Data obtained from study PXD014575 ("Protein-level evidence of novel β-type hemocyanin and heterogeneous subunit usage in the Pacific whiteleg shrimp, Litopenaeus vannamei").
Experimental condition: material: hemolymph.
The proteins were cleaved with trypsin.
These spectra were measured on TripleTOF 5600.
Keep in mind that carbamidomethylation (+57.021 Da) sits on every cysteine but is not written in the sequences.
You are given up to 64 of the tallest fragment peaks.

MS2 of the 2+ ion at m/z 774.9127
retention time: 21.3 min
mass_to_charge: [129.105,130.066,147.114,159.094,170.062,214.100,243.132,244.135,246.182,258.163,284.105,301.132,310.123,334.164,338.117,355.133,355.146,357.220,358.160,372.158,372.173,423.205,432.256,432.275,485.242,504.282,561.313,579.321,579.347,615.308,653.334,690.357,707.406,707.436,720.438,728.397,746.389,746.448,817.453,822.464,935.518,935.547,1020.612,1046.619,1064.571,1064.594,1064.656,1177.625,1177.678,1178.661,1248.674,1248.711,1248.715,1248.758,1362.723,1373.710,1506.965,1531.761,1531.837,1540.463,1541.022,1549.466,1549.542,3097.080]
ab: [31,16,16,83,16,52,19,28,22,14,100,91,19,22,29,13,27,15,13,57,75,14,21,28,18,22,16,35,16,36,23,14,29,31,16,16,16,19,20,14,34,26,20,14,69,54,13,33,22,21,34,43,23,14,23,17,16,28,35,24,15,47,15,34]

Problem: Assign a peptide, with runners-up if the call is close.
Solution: WNAIELDKFWVK
Confidence in the match: almost certain, 99%

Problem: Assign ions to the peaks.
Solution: 147.114 y1, 246.182 y2, 432.256 y3, 579.321 y4, 707.436 y5, 822.464 y6, 935.547 y7, 1064.571 y8, 1177.678 y9, 1248.711 y10, 1362.723 y11, 301.132 b2, 372.173 b3, 485.242 b4, 284.105 b2-NH3, 355.146 b3-NH3, 159.094 imm. W

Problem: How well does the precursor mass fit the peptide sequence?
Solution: -1.8 ppm, based on a calculated m/z of 774.9141.

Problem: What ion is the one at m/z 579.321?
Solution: m/z 579.321 is y4: the last 4 residues (FWVK), charge 1+.

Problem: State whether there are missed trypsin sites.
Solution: Cleavage did not occur after K8; the total is 1.